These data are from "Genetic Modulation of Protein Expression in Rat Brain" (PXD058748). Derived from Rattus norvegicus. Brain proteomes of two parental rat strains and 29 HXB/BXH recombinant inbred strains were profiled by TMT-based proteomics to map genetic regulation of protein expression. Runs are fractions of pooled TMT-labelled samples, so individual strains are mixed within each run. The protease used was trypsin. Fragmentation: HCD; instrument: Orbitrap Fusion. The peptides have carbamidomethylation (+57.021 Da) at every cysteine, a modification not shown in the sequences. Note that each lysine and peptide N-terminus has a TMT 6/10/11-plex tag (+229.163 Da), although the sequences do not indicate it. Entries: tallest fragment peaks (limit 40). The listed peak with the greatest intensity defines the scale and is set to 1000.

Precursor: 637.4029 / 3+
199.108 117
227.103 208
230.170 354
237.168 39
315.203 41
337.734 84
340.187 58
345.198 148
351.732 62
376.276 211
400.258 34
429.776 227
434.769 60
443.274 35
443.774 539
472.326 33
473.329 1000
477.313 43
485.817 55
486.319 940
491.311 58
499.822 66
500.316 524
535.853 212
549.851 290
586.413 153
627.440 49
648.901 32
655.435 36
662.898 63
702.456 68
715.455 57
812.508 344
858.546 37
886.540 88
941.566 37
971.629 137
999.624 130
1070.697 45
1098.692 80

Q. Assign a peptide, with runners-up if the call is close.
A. DKPSLVPELPK, probability 99%

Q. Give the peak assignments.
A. 473.329 y2, 443.774 b4^2, 500.316 b5^2, 230.170 tag ion, 812.508 y5, 549.851 b6^2, 376.276 y1, 227.103 internal PE, 586.413 y3, 345.198 b1, 971.629 a5, 999.624 b5, 199.108 internal PE-CO, 886.540 b4, 1098.692 b6, 702.456 b2, 662.898 b8^2, 351.732 b2^2, 434.769 b4-H2O^2, 340.187 internal PEL, 491.311 b5-H2O^2, 715.455 y4, 1070.697 a6, 237.168 y2^2, 858.546 a4, 655.435 internal KPSL, 400.258 b3^2

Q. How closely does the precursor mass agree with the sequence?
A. Against the calculated m/z of 637.4025, the error is +0.6 ppm.